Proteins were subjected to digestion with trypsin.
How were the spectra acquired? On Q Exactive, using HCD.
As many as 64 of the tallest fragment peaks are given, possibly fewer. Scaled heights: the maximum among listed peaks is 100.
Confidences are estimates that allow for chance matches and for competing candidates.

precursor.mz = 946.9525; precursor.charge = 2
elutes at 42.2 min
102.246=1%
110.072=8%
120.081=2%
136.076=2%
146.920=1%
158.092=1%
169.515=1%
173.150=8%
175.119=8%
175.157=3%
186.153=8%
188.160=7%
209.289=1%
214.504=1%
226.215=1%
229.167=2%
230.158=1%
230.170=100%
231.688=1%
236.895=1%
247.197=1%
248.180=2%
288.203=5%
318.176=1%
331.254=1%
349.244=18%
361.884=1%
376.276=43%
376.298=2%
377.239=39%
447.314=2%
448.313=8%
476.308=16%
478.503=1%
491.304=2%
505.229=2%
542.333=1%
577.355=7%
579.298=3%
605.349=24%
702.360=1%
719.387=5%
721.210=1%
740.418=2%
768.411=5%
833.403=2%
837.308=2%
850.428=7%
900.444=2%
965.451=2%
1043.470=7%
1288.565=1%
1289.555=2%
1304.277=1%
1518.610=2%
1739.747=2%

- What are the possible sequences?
  [TMT6plex]-FVEYC[Carbamidomethyl]DMNNDK[TMT6plex] (0.99)

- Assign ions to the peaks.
  120.081 imm. F; 136.076 imm. Y; 230.170 whole tag; 349.244 a1; 376.276 y1; 377.239 b1; 448.313 a2; 476.308 b2; 491.304 y2; 577.355 a3; 605.349 b3; 702.360 y4-NH3; 719.387 y4; 740.418 a4; 768.411 b4; 833.403 y5-NH3; 850.428 y5; 965.451 y6; 1043.470 b6; 1288.565 b8